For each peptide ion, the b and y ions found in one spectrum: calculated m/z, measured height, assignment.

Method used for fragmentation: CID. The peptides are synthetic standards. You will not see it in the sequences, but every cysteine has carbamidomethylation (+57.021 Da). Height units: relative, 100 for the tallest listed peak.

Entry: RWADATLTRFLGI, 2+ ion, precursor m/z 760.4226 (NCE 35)
1363.737 ... 9 y12+
1177.658 ... 4 y11+
1106.620 ... 5 y10+
991.594 ... 100 y9+
920.556 ... 5 y8+
915.468 ... 2 b8+
819.509 ... 3 y7+
814.421 ... 5 b7+
706.425 ... 5 y6+
701.337 ... 4 b6+
694.875 ... 12 b12++
682.372 ... 4 y12++
666.365 ... 11 b11++
609.823 ... 4 b10++
605.377 ... 1 y5+
600.289 ... 5 b5+
589.332 ... 2 y11++
536.288 ... 8 b9++
529.252 ... 72 b4+
458.238 ... 3 b8++
414.225 ... 3 b3+
343.188 ... 2 b2+

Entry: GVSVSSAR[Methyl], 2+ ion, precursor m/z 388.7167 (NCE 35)
620.336 ... 100 y6+
588.299 ... 2 b7+
533.304 ... 21 y5+
517.262 ... 4 b6+
434.236 ... 95 y4+
430.230 ... 14 b5+
360.206 ... 5 y7++
347.204 ... 25 y3+
343.198 ... 23 b4+
310.672 ... 35 y6++
260.172 ... 5 y2+
244.129 ... 10 b3+
189.135 ... 7 y1+
157.097 ... 25 b2+

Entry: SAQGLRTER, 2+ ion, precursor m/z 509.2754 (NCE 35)
859.474 ... 1 y7+
843.432 ... 100 b8+
731.416 ... 5 y6+
714.389 ... 75 b7+
674.394 ... 2 y5+
613.342 ... 12 b6+
561.310 ... 3 y4+
465.759 ... 9 y8++
457.241 ... 7 b5+
430.241 ... 29 y7++
422.220 ... 36 b8++
405.209 ... 29 y3+
366.212 ... 9 y6++
357.698 ... 4 b7++
344.156 ... 7 b4+
337.701 ... 2 y5++
304.162 ... 8 y2+
287.135 ... 4 b3+
281.159 ... 2 y4++
175.119 ... 54 y1+
159.076 ... 7 b2+

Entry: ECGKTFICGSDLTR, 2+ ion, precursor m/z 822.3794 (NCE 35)
1469.640 ... 3 b13+
1368.592 ... 2 b12+
1354.678 ... 10 y12+
1297.657 ... 2 y11+
1255.508 ... 13 b11+
1169.562 ... 100 y10+
1140.481 ... 2 b10+
1068.514 ... 66 y9+
1053.449 ... 2 b9+
996.428 ... 6 b8+
921.446 ... 51 y8+
836.397 ... 7 b7+
808.362 ... 73 y7+
757.858 ... 50 y13++
723.313 ... 9 b6+
677.843 ... 32 y12++
649.332 ... 17 y11++
648.331 ... 35 y6+
591.310 ... 6 y5+
576.245 ... 6 b5+
570.744 ... 1 b10++
504.278 ... 5 y4+
475.197 ... 4 b4+
389.251 ... 23 y3+
347.102 ... 2 b3+
290.081 ... 3 b2+
276.167 ... 2 y2+

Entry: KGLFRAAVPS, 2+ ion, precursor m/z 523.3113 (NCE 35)
917.520 ... 25 y9+
860.499 ... 3 y8+
843.520 ... 100 b8+
747.415 ... 4 y7+
744.452 ... 7 b7+
673.414 ... 1 b6+
602.377 ... 2 b5+
600.346 ... 2 y6+
470.790 ... 32 b9++
422.264 ... 23 b8++
373.208 ... 3 y4+
302.171 ... 3 y3+
203.103 ... 43 y2+

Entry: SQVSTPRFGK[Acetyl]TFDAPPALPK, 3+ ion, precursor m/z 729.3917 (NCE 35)
1130.595 ... 2 b10+
1056.572 ... 5 y10+
1020.531 ... 3 b19++
986.039 ... 98 y18++
972.005 ... 18 b18++
960.490 ... 2 b9+
955.525 ... 25 y9+
936.504 ... 100 y17++
915.463 ... 4 b17++
903.468 ... 2 b8+
892.988 ... 19 y16++
879.944 ... 2 b16++
842.464 ... 57 y15++
831.418 ... 1 b15++
808.456 ... 28 y8+
793.938 ... 2 y14++
782.891 ... 16 b14++
756.400 ... 2 b7+
747.373 ... 13 b13++
715.888 ... 4 y13++
693.429 ... 17 y7+
689.859 ... 17 b12++
642.353 ... 1 y12++
622.392 ... 33 y6+
616.325 ... 12 b11++
613.843 ... 3 y11++
600.299 ... 2 b6+
565.801 ... 5 b10++
528.790 ... 2 y10++
525.340 ... 2 y5+
503.246 ... 3 b5+
478.266 ... 1 y9++
402.198 ... 2 b4+
357.250 ... 2 y3+
315.166 ... 11 b3+
244.166 ... 3 y2+
216.098 ... 7 b2+

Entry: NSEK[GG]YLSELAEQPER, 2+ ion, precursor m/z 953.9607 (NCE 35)
1732.802 ... 7 b14+
1576.797 ... 6 y12+
1506.707 ... 64 b12+
1378.649 ... 46 b11+
1334.659 ... 60 y11+
1249.606 ... 33 b10+
1178.569 ... 34 b9+
1171.595 ... 58 y10+
1065.485 ... 20 b8+
1058.511 ... 100 y9+
971.479 ... 32 y8+
936.442 ... 27 b7+
896.939 ... 41 y14++
853.423 ... 13 y13++
849.410 ... 38 b6+
842.437 ... 52 y7+
788.902 ... 24 y12++
736.326 ... 16 b5+
729.353 ... 80 y6+
658.315 ... 56 y5+
625.307 ... 1 b10++
573.263 ... 10 b4+
529.273 ... 64 y4+
401.214 ... 78 y3+
331.125 ... 3 b3+
304.162 ... 1 y2+

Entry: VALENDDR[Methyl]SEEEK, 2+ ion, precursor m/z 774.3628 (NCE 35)
1448.650 ... 1 y12+
1401.613 ... 28 b12+
1377.613 ... 6 y11+
1272.570 ... 62 b11+
1264.529 ... 8 y10+
1143.528 ... 35 b10+
1135.486 ... 29 y9+
1021.443 ... 13 y8+
1014.485 ... 4 b9+
927.453 ... 10 b8+
906.416 ... 38 y7+
791.389 ... 46 y6+
757.336 ... 100 b7+
724.829 ... 54 y12++
701.310 ... 8 b12++
689.310 ... 56 y11++
642.309 ... 18 b6+
636.789 ... 8 b11++
632.768 ... 11 y10++
621.273 ... 11 y5+
572.267 ... 8 b10++
568.247 ... 23 y9++
534.241 ... 5 y4+
527.282 ... 3 b5+
511.225 ... 2 y8++
464.230 ... 2 b8++
413.239 ... 8 b4+
405.198 ... 6 y3+
284.197 ... 2 b3+
276.155 ... 17 y2+

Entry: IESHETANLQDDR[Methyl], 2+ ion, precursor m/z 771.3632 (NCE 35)
1353.592 ... 15 b12+
1299.592 ... 9 y11+
1238.565 ... 42 b11+
1212.560 ... 4 y10+
1123.538 ... 9 b10+
1075.501 ... 61 y9+
995.479 ... 14 b9+
946.459 ... 94 y8+
882.395 ... 13 b8+
845.411 ... 38 y7+
774.374 ... 3 y6+
714.821 ... 17 y12++
697.315 ... 21 b6+
677.299 ... 1 b12++
660.331 ... 16 y5+
650.300 ... 100 y11++
606.784 ... 50 y10++
596.267 ... 40 b5+
547.247 ... 21 y4+
538.254 ... 2 y9++
498.243 ... 2 b9++
473.733 ... 1 y8++
467.225 ... 13 b4+
441.701 ... 4 b8++
419.188 ... 9 y3+
330.166 ... 2 b3+
304.162 ... 36 y2+
243.134 ... 2 b2+

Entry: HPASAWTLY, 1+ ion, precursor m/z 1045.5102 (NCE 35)
908.451 ... 51 y8+
864.436 ... 100 b8+
811.398 ... 17 y7+
751.352 ... 22 b7+
740.361 ... 4 y6+
650.305 ... 26 b6+
582.292 ... 4 y4+
464.225 ... 6 b5+
396.213 ... 2 y3+
393.188 ... 4 b4+

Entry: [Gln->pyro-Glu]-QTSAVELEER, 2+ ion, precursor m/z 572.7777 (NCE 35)
970.436 ... 6 b9+
845.436 ... 2 y7+
841.394 ... 13 b8+
774.399 ... 23 y6+
712.351 ... 23 b7+
675.331 ... 100 y5+
599.267 ... 29 b6+
546.288 ... 38 y4+
517.262 ... 3 y9++
470.225 ... 74 b5+
466.738 ... 6 y8++
433.204 ... 27 y3+
423.222 ... 2 y7++
387.703 ... 1 y6++
371.156 ... 23 b4+
338.169 ... 2 y5++
304.162 ... 11 y2+
300.119 ... 2 b3+
175.119 ... 5 y1+

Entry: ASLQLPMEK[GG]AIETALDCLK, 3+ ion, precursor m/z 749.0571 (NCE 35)
1296.698 ... 3 b11+
1183.614 ... 8 b10+
1133.587 ... 3 y10+
1112.577 ... 2 b9+
1087.563 ... 4 y18++
1062.550 ... 8 y9+
1050.029 ... 21 b18++
1044.047 ... 12 y17++
993.487 ... 14 b17++
987.505 ... 47 y16++
949.466 ... 50 y8+
923.476 ... 100 y15++
913.472 ... 36 b16++
870.439 ... 11 b8+
855.958 ... 7 b15++
820.423 ... 46 y7+
818.408 ... 11 y13++
799.416 ... 19 b14++
763.898 ... 13 b13++
741.396 ... 8 b7+
719.376 ... 44 y6+
713.374 ... 27 b12++
688.366 ... 11 y11++
648.339 ... 90 y5+
610.356 ... 4 b6+
592.311 ... 15 b10++
567.297 ... 4 y10++
556.792 ... 7 b9++
535.254 ... 49 y4+
531.779 ... 6 y9++
513.303 ... 50 b5+
475.237 ... 3 y8++
420.228 ... 17 y3+
410.715 ... 2 y7++
400.219 ... 13 b4+
360.191 ... 2 y6++
324.673 ... 2 y5++
272.160 ... 3 b3+
268.131 ... 1 y4++
260.197 ... 3 y2+

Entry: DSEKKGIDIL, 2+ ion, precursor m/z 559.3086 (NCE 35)
986.515 ... 9 b9+
915.551 ... 4 y8+
873.431 ... 36 b8+
786.508 ... 22 y7+
758.404 ... 27 b7+
658.413 ... 15 y6+
645.320 ... 9 b6+
588.299 ... 7 b5+
530.318 ... 6 y5+
501.795 ... 100 y9++
493.761 ... 63 b9++
473.297 ... 5 y4+
460.204 ... 5 b4+
458.279 ... 12 y8++
437.219 ... 30 b8++
393.758 ... 6 y7++
379.706 ... 5 b7++
360.213 ... 3 y3+
332.109 ... 4 b3+
245.186 ... 22 y2+
203.066 ... 6 b2+

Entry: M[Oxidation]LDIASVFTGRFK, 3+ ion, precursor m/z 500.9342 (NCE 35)
755.420 ... 10 y6+
677.380 ... 30 y12++
620.838 ... 100 y11++
608.352 ... 10 y5+
563.324 ... 23 y10++
507.304 ... 23 y4+
489.238 ... 10 b4+
471.264 ... 20 y8++
427.748 ... 3 y7++
378.214 ... 13 y6++
376.154 ... 7 b3+
261.127 ... 10 b2+